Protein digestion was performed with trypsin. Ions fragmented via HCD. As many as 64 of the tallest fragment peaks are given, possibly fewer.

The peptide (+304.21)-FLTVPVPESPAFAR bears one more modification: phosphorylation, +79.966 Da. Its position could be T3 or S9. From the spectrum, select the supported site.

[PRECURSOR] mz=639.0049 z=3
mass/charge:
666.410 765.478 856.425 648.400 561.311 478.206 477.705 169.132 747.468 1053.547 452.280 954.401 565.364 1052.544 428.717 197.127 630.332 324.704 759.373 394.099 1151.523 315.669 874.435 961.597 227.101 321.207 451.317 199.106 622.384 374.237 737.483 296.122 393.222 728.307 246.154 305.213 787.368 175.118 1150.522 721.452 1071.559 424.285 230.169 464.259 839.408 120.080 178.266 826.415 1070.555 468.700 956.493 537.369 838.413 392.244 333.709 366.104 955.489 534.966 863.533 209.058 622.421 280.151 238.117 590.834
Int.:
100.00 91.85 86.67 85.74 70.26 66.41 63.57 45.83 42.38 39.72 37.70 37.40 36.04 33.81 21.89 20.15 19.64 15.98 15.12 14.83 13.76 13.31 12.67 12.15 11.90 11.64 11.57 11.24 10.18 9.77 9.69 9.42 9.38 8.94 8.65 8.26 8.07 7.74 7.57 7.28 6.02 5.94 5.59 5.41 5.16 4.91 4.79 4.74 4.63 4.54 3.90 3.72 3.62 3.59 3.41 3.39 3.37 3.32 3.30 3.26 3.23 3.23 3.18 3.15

S9 bears the modification, and the peptide is (+304.21)-FLTVPVPES(+79.97)PAFAR. The ions y8^2 at 477.705, b3 at 666.410 and b4 at 765.478 fit S9 and not T3.

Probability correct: 99%
Explained peaks: 120.080 [immonium F]; 169.132 [internal-VP-28]; 175.118 [y1]; 197.127 [internal-VP]; 199.106 [internal-PE-28]; 227.101 [internal-PE]; 246.154 [y2]; 305.213 [tag ion]; 315.669 [y6-98^2]; 393.222 [y3]; 394.099 [internal-PES(+79.97)]; 424.285 [a1]; 428.717 [y8-98^2]; 452.280 [b1]; 464.259 [y4]; 468.700 [y8-18^2]; 477.705 [y8^2]; 478.206 [y8^2 13C]; 537.369 [a2]; 561.311 [y5]; 565.364 [b2]; 630.332 [y6-98]; 648.400 [b3-18]; 666.410 [b3]; 728.307 [y6]; 737.483 [a4]; 747.468 [b4-18]; 759.373 [y7-98]; 765.478 [b4]; 856.425 [y8-98]; 954.401 [y8]; 955.489 [y9-98]; 956.493 [y9-98 13C]; 961.597 [b6]; 1052.544 [y10-98]; 1053.547 [y10-98 13C]; 1150.522 [y10]